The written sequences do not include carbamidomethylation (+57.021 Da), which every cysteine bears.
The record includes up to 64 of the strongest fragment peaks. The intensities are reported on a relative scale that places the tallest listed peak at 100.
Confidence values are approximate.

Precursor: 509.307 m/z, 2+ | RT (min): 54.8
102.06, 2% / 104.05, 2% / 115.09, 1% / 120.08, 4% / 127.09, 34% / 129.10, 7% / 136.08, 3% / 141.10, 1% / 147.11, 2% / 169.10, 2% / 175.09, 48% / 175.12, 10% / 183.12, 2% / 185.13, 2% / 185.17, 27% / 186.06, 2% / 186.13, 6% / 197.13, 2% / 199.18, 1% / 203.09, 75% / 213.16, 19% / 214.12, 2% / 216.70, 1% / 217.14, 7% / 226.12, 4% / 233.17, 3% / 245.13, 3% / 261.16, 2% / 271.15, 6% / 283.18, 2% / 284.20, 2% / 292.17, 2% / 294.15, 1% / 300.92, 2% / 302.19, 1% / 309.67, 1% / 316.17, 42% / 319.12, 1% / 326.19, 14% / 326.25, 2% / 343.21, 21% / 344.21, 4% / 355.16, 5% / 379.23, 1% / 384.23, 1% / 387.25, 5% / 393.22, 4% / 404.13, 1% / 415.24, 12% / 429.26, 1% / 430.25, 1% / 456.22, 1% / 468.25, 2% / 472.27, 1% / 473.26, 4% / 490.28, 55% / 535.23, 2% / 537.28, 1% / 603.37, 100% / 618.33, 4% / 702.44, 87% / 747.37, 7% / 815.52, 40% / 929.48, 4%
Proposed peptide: AMIVIFPAR
Confidence in the match: near certain
Calculated mass: 1016.5841 Da | Explained intensity: 82% | Cleavages seen: 6 of 8 | Order not shown by the fragments: A1-M2, P7-A8
Marked peaks: imm M 104.05, imm F 120.08, int PA-CO 141.10, int PA 169.10, a2 175.09, y1 175.12, int IV-CO 185.17, b2 203.09, int IV 213.16, int MI-CO 217.14, int IF-CO 233.17, int MI 245.13, int IF 261.16, y5²⁺ 302.19, b3 316.17, y3-NH3 326.19, int IVI 326.25, y3 343.21, a4 387.25, b4 415.24, y4-H2O 472.27, y4-NH3 473.26, y4 490.28, y5 603.37, y6 702.44, y7 815.52

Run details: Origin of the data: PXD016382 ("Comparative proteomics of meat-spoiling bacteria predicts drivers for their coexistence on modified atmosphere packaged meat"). Sample conditions: material: bacterial cells; medium: meat simulation medium; time: exponential growth phase. Proteolysis was carried out with trypsin. Acquisition details: instrument Q Exactive HF-X, fragmentation HCD.